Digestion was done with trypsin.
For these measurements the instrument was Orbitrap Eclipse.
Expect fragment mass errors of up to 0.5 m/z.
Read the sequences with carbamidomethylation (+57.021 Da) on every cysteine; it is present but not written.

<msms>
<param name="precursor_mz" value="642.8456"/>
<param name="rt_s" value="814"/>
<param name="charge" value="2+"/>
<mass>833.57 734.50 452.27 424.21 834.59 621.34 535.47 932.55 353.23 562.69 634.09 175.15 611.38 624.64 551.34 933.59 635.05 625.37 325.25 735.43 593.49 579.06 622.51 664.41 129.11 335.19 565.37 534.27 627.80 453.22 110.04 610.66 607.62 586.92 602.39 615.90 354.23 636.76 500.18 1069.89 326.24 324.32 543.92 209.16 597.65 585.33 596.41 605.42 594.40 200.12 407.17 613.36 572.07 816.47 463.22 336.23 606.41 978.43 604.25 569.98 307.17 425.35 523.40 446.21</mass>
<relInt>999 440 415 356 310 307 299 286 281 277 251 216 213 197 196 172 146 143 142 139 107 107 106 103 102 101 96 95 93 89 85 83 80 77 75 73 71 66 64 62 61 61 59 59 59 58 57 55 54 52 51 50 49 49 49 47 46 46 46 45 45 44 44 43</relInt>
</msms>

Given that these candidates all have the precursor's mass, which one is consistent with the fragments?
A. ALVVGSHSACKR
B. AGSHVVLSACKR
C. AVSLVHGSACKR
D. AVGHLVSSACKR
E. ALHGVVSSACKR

Option B.

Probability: 99%
Interpreted peaks: y1+ 175.15, y3+ 463.22, y4+ 534.27, y5+ 621.34, y6+ 734.50, y7+ 833.57, y8+ 932.55, y9++ 535.47, y10++ 579.06, y11++ 607.62, b2+ 129.11, b4+ 353.23, b5+ 452.27, b6+ 551.34, b7+ 664.41, y3-NH3+ 446.21, y5-NH3+ 604.25, y7-NH3+ 816.47, b4-H2O+ 335.19, a4+ 325.25, a5+ 424.21, a6+ 523.40, prec-H2O++ 634.09, imm H 110.04, b4+ M+1 354.23, b5+ M+1 453.22, y5+ M+1 622.51, y6+ M+1 735.43, y7+ M+1 834.59, y8+ M+1 933.59